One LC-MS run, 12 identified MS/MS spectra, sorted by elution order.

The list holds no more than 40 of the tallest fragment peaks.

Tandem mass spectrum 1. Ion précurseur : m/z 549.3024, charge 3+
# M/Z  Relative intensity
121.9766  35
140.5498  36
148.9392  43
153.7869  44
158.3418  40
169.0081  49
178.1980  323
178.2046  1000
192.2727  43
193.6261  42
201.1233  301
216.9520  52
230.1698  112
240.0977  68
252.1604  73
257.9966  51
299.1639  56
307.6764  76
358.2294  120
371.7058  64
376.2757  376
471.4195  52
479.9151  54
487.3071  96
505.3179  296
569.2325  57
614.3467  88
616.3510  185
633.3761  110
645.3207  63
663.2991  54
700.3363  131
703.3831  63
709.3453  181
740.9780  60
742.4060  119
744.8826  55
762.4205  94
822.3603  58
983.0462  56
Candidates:
* [TMT6plex]-QQQQAAEQEK[TMT6plex], secure
Molecular formula: C63[13C]8H118N18[15N]2O24
Mass error: +1.0 ppm
Intensity explained: 33%
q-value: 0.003
Ions assigned: {"y1 +K[TMT6plex]": 376.28, "y2 +E": 505.32, "y3 +Q": 633.38, "y4 +E": 762.42, "b1 +[TMT6plex]-Q": 358.23, "b3 +QQ": 614.35, "b4 +Q": 742.41, "y2-H2O": 487.31, "y3-NH3": 616.35, "tag ion": 230.17}

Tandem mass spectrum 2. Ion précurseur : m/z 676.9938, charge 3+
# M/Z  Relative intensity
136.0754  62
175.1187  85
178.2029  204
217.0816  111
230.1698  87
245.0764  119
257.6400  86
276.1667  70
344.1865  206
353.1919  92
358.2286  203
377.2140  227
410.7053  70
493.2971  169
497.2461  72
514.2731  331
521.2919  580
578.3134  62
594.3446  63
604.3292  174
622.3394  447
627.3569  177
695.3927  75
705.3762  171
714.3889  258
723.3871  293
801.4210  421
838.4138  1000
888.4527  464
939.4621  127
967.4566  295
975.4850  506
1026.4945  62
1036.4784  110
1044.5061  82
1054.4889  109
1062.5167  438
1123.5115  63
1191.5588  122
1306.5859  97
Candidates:
* [TMT6plex]-AGYTTDESSSSSLHTTR, secure
Molecular formula: C80[13C]4H134N23[15N]O34
Mass error: -0.2 ppm
Intensity explained: 92%
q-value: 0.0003
Ions assigned: {"y1 +R": 175.12, "y2 +T": 276.17, "y3 +T": 377.21, "y4 +H": 514.27, "y4^2+": 257.64, "y5 +L": 627.36, "y6 +S": 714.39, "y7 +S": 801.42, "y8 +S": 888.45, "y9 +S": 975.49, "y10 +S": 1062.52, "y11 +E": 1191.56, "y12 +D": 1306.59, "b2 +[TMT6plex]-AG": 358.23, "b3 +Y": 521.29, "b4 +T": 622.34, "b5 +T": 723.39, "b6 +D": 838.41, "b7 +E": 967.46, "b8 +S": 1054.49, "y4-NH3": 497.25, "y10-H2O": 1044.51, "b4-H2O": 604.33, "b5-H2O": 705.38, "b8-H2O": 1036.48, "b9-H2O": 1123.51, "a3": 493.30, "a4": 594.34, "a5": 695.39, "a7": 939.46, "a8": 1026.49, "int TD": 217.08, "int DE": 245.08, "imm. Y": 136.08, "tag ion": 230.17}

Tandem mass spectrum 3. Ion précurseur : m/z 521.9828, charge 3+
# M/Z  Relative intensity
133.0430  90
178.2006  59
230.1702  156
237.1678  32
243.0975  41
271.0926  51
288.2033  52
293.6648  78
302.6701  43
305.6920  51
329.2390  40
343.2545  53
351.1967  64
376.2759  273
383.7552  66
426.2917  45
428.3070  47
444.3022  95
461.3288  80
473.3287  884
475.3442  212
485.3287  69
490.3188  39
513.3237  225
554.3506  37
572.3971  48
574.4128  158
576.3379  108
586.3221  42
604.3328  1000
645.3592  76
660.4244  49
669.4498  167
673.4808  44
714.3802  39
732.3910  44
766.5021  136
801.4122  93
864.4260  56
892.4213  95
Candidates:
* [TMT6plex]-ITC[Carbamidomethyl]PPPPVPK[TMT6plex], secure
Molecular formula: C67[13C]8H124N14[15N]2O17S
Mass error: +0.4 ppm
Intensity explained: 63%
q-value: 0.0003
Ions assigned: {"y1 +K[TMT6plex]": 376.28, "y2 +P": 473.33, "y2^2+": 237.17, "y3 +V": 572.40, "y4 +P": 669.45, "y5 +P": 766.50, "y5^2+": 383.76, "b1 +[TMT6plex]-I": 343.25, "b2 +T": 444.30, "b3 +C[Carbamidomethyl]": 604.33, "b2-H2O": 426.29, "b3-H2O": 586.32, "a3": 576.34, "imm. C(cam)": 133.04, "tag ion": 230.17}
Probably co-isolated: [TMT6plex]-VVGC[Carbamidomethyl]SC[Carbamidomethyl]VVVK[TMT6plex]/3 at m/z 522.30, with b2 428.31, y2 475.34, b3 485.33, y3 574.41, b4 645.36, y4 673.48, b5 732.39, b6 892.42

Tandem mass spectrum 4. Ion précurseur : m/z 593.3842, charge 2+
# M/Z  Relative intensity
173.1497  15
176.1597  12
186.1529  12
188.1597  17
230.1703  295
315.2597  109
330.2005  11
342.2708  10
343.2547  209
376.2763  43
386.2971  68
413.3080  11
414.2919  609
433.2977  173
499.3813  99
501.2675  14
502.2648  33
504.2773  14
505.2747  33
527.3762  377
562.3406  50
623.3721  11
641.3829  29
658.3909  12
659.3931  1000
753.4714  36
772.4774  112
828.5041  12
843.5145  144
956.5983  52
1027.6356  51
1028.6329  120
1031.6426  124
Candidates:
* [TMT6plex]-LAIPEGK[TMT6plex], secure
Molecular formula: C49[13C]8H98N10[15N]2O14
Mass error: +0.3 ppm
Intensity explained: 86%
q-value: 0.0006
Ions assigned: {"y1 +K[TMT6plex]": 376.28, "y2 +G": 433.30, "y3 +E": 562.34, "y4 +P": 659.39, "y4^2+": 330.20, "y5 +I": 772.48, "y6 +A": 843.51, "b1 +[TMT6plex]-L": 343.25, "b2 +A": 414.29, "b3 +I": 527.38, "b5 +PE": 753.47, "y4-H2O": 641.38, "a1": 315.26, "a2": 386.30, "a3": 499.38, "tag ion": 230.17}

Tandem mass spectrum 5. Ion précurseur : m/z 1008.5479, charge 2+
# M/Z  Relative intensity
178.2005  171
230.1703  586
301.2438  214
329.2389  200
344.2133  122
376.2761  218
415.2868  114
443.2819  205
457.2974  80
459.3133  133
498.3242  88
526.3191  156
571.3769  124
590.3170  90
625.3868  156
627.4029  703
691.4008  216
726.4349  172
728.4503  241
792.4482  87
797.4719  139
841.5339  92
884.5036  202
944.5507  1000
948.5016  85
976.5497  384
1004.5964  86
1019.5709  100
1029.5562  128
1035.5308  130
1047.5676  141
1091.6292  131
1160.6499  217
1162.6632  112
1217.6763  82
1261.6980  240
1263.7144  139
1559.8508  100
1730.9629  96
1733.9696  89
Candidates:
* [TMT6plex]-VNM[Oxidation]VTASYITPAM[Oxidation]K[TMT6plex], secure
Molecular formula: C83[13C]8H152N18[15N]2O26S2
Mass error: -1.2 ppm
Intensity explained: 70%
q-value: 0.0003
Ions assigned: {"y1 +K[TMT6plex]": 376.28, "y4 +PAM[Oxidation]": 691.40, "y5 +T": 792.45, "b1 +[TMT6plex]-V": 329.24, "b2 +N": 443.28, "b3 +M[Oxidation]": 590.32, "b7": 948.50, "y2-CH4SO": 459.31, "y4-CH4SO": 627.40, "y5-CH4SO": 728.45, "y6-CH4SO": 841.53, "y7-CH4SO": 1004.60, "y8-CH4SO": 1091.63, "y9-CH4SO": 1162.66, "y10-CH4SO": 1263.71, "b3-CH4SO": 526.32, "b4-CH4SO": 625.39, "b5-CH4SO": 726.43, "b6-CH4SO": 797.47, "b7-CH4SO": 884.50, "b8-CH4SO": 1047.57, "b9-CH4SO": 1160.65, "b10-CH4SO": 1261.70, "a1": 301.24, "a2": 415.29, "prec-CH4SO^2+": 976.55, "tag ion": 230.17}

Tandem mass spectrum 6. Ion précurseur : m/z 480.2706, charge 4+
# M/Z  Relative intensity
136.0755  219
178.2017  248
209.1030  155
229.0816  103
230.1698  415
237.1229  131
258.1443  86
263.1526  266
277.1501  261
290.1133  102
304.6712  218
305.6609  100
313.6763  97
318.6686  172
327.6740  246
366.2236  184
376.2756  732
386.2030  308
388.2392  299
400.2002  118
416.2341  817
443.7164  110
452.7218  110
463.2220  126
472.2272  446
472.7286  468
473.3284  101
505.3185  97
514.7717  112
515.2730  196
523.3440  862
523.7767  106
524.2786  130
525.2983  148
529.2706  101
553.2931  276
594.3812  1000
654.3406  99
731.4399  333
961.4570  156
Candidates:
* [TMT6plex]-GEHTYSGIIHAFK[TMT6plex], secure
Molecular formula: C83[13C]8H138N20[15N]2O23
Mass error: +1.0 ppm
Intensity explained: 75%
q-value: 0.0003
Ions assigned: {"y1 +K[TMT6plex]": 376.28, "y2 +F": 523.34, "y3 +A": 594.38, "y4 +H": 731.44, "y4^2+": 366.22, "b2 +[TMT6plex]-GE": 416.23, "b3 +H": 553.29, "b3^2+": 277.15, "b4 +T": 654.34, "b4^2+": 327.67, "b6^2+ +YS": 452.72, "b7 +G": 961.46, "b4-H2O^2+": 318.67, "b5-H2O^2+": 400.20, "b6-H2O^2+": 443.72, "b7-H2O^2+": 472.23, "a2": 388.24, "a3": 525.30, "int HA": 209.10, "int SGI": 258.14, "imm. Y": 136.08, "tag ion": 230.17, "b7-H2O^2+ iso1": 472.73}

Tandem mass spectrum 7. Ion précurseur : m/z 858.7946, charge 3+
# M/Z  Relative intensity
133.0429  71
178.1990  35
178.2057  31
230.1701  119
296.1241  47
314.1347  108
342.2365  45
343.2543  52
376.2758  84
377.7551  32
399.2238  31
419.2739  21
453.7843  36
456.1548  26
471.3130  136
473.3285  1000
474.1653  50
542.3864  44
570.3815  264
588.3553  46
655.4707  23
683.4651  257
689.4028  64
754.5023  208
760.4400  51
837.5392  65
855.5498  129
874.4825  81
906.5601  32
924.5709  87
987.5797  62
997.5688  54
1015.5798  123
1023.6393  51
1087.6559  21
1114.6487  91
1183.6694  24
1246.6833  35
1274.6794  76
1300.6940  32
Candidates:
* [TMT6plex]-IQVIATC[Carbamidomethyl]VC[Carbamidomethyl]PTDINATDPK[TMT6plex], secure
Molecular formula: C105[13C]8H190N26[15N]2O35S2
Mass error: +0.8 ppm
Intensity explained: 88%
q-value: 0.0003
Ions assigned: {"y1 +K[TMT6plex]": 376.28, "y2 +P": 473.33, "y3 +D": 588.36, "y4 +T": 689.40, "y5 +A": 760.44, "y6 +N": 874.48, "y10": 1300.69, "b1 +[TMT6plex]-I": 343.25, "b2 +Q": 471.31, "b3 +V": 570.38, "b4 +I": 683.47, "b5 +A": 754.50, "b6 +T": 855.55, "b7 +C[Carbamidomethyl]": 1015.58, "b8 +V": 1114.65, "b9 +C[Carbamidomethyl]": 1274.68, "b6-H2O": 837.54, "b7-H2O": 997.57, "a3": 542.39, "a4": 655.47, "a7": 987.58, "a9": 1246.68, "int PTD-H2O": 296.12, "int PTD": 314.13, "int C[Carbamidomethyl]PTD": 474.17, "imm. C(cam)": 133.04, "tag ion": 230.17}

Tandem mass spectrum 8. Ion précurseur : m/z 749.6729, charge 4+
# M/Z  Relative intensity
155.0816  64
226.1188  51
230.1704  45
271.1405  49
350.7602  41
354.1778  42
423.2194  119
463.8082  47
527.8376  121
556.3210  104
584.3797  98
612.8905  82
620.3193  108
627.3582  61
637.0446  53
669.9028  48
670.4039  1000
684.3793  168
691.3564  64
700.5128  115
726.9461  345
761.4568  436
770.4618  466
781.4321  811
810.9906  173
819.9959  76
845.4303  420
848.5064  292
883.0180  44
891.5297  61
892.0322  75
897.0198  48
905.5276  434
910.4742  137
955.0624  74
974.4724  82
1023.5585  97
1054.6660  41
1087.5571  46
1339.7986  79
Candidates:
* [TMT6plex]-LK[TMT6plex]PEQLGDISVGNVLEPGAGAVM[Oxidation]AR, secure
Molecular formula: C125[13C]8H225N33[15N]2O40S
Mass error: +1.6 ppm
Intensity explained: 96%
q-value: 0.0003
Ions assigned: {"y6": 620.32, "y7 +A": 691.36, "y9 +PG": 845.43, "y9^2+": 423.22, "y10 +E": 974.47, "y11 +L": 1087.56, "b2 +[TMT6plex]-LK[TMT6plex]": 700.51, "b2^2+": 350.76, "b4^2+ +PE": 463.81, "b5 +Q": 1054.67, "b5^2+": 527.84, "b6^2+ +L": 584.38, "b7^2+ +G": 612.89, "b8 +D": 1339.80, "b8^2+": 670.40, "b9^2+ +I": 726.95, "b10^2+ +S": 770.46, "b11^2+ +V": 820.00, "b12^2+ +G": 848.51, "b13^2+ +N": 905.53, "b14^2+ +V": 955.06, "y6-CH4SO": 556.32, "y7-CH4SO": 627.36, "y8-CH4SO": 684.38, "y9-CH4SO": 781.43, "y10-CH4SO": 910.47, "y11-CH4SO": 1023.56, "b10-H2O^2+": 761.46, "b11-H2O^2+": 810.99, "b13-NH3^2+": 897.02, "int PG": 155.08, "int PGA": 226.12, "int VGN": 271.14, "int PGAGA": 354.18, "tag ion": 230.17}

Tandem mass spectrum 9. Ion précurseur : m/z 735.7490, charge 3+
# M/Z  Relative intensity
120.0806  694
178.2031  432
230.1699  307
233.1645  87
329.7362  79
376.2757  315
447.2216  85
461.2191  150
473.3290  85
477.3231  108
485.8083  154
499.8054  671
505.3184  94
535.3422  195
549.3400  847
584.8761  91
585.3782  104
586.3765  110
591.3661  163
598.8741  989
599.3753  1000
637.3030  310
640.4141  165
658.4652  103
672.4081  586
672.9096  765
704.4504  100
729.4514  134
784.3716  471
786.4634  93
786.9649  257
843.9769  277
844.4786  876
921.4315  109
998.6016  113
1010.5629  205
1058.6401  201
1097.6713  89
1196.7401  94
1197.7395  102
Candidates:
* [TMT6plex]-EYDFHLLPSGIINTK[TMT6plex], secure
Molecular formula: C97[13C]8H163N21[15N]2O28
Mass error: +0.2 ppm
Intensity explained: 25%
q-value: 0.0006
Ions assigned: {"y1 +K[TMT6plex]": 376.28, "y2 +T": 477.32, "y3 +N": 591.37, "y4 +I": 704.45, "y8": 1058.64, "b3 +[TMT6plex]-EYD": 637.30, "b4 +F": 784.37, "b5 +H": 921.43, "b5^2+": 461.22, "imm. F": 120.08, "tag ion": 230.17}

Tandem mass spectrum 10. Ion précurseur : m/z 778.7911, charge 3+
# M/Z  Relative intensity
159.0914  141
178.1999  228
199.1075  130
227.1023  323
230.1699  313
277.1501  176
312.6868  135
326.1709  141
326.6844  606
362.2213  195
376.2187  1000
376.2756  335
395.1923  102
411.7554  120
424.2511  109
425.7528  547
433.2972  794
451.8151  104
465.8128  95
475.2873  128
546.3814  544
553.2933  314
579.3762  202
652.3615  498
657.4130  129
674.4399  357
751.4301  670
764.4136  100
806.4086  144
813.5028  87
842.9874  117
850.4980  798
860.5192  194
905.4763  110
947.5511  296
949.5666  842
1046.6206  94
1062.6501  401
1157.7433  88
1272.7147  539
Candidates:
* [TMT6plex]-GHEVVVVIPEVSWQLGK[TMT6plex], secure
Molecular formula: C103[13C]8H178N24[15N]2O28
Mass error: +0.1 ppm
Intensity explained: 85%
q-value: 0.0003
Ions assigned: {"y1 +K[TMT6plex]": 376.28, "y2 +G": 433.30, "y3 +L": 546.38, "y4 +Q": 674.44, "y5 +W": 860.52, "y6 +S": 947.55, "y7 +V": 1046.62, "y9 +PE": 1272.71, "b2 +[TMT6plex]-GH": 424.25, "b3 +E": 553.29, "b3^2+": 277.15, "b4 +V": 652.36, "b4^2+": 326.68, "b5 +V": 751.43, "b5^2+": 376.22, "b6 +V": 850.50, "b6^2+": 425.75, "b7 +V": 949.57, "b7^2+": 475.29, "b8 +I": 1062.65, "y4-NH3": 657.41, "int PE-CO": 199.11, "int PE": 227.10, "int PEV": 326.17, "imm. W": 159.09, "tag ion": 230.17}

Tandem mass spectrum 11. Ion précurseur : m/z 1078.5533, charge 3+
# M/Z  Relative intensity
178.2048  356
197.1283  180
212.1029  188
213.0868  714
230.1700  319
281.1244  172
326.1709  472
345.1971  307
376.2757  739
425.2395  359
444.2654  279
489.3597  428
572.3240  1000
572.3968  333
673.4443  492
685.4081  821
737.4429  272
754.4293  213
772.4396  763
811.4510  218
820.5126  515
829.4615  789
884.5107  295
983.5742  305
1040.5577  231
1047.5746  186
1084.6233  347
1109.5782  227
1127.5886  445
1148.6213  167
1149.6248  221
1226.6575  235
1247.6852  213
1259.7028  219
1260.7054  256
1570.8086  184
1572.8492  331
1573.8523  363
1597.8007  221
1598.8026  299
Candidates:
* [TMT6plex]-DVQLSGPGGSVQDGAPDLYTYFTM[Oxidation]LK[TMT6plex], secure
Molecular formula: C139[13C]8H227N31[15N]2O46S
Mass error: +0.4 ppm
Intensity explained: 88%
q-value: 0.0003
Ions assigned: {"y1 +K[TMT6plex]": 376.28, "y2 +L": 489.36, "y4 +TM[Oxidation]": 737.44, "y5 +F": 884.51, "y6 +Y": 1047.57, "y7 +T": 1148.62, "b1 +[TMT6plex]-D": 345.20, "b2 +V": 444.27, "b3 +Q": 572.32, "b4 +L": 685.41, "b5 +S": 772.44, "b6 +G": 829.46, "b9 +PGG": 1040.56, "b10 +S": 1127.59, "b11 +V": 1226.66, "b15": 1597.80, "y3-CH4SO": 572.40, "y4-CH4SO": 673.44, "y5-CH4SO": 820.51, "y6-CH4SO": 983.57, "y7-CH4SO": 1084.62, "y8-CH4SO": 1247.69, "y11-CH4SO": 1572.85, "b5-H2O": 754.43, "b6-H2O": 811.45, "b10-H2O": 1109.58, "int GPG": 212.10, "int PD": 213.09, "int PDL": 326.17, "tag ion": 230.17, "y7 iso1": 1149.62, "y11-CH4SO iso1": 1573.85, "b15 iso1": 1598.80}

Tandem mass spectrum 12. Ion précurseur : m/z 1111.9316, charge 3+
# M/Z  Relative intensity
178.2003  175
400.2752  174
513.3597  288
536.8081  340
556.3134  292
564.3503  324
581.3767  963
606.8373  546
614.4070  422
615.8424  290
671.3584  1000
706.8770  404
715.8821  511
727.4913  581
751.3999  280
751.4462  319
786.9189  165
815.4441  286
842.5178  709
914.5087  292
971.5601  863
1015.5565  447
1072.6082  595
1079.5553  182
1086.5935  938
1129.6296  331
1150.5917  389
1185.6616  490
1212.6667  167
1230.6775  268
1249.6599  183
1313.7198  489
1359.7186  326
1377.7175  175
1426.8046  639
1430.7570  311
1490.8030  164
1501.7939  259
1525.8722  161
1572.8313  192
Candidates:
* [TMT6plex]-AVLTIDETGTEAAAATVLQVATYSM[Oxidation]PPIVR, secure
Molecular formula: C144[13C]4H246N35[15N]O48S
Mass error: -0.3 ppm
Intensity explained: 76%
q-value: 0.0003
Ions assigned: {"y5": 581.38, "y7 +SM[Oxidation]": 815.44, "y9 +TY": 1079.56, "y10 +A": 1150.59, "y11 +V": 1249.66, "y12 +Q": 1377.72, "y13 +L": 1490.80, "b2 +[TMT6plex]-AV": 400.28, "b3 +L": 513.36, "b4 +T": 614.41, "b5 +I": 727.49, "b6 +D": 842.52, "b7 +E": 971.56, "b8 +T": 1072.61, "b9 +G": 1129.63, "b10 +T": 1230.68, "b11 +E": 1359.72, "b12 +A": 1430.76, "b13 +A": 1501.79, "b14 +A": 1572.83, "y5-NH3": 564.35, "y7-CH4SO": 751.45, "y8-CH4SO": 914.51, "y9-CH4SO": 1015.56, "y10-CH4SO": 1086.59, "y11-CH4SO": 1185.66, "y12-CH4SO": 1313.72, "y13-CH4SO": 1426.80, "y14-CH4SO": 1525.87, "y14-NH3^2+": 786.92, "b10-H2O": 1212.67}

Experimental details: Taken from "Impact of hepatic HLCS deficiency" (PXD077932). The biological source of the sample is Mus musculus. The sample was digested using trypsin. Tandem mass spectra were obtained on Orbitrap Fusion Lumos by means of HCD fragmentation.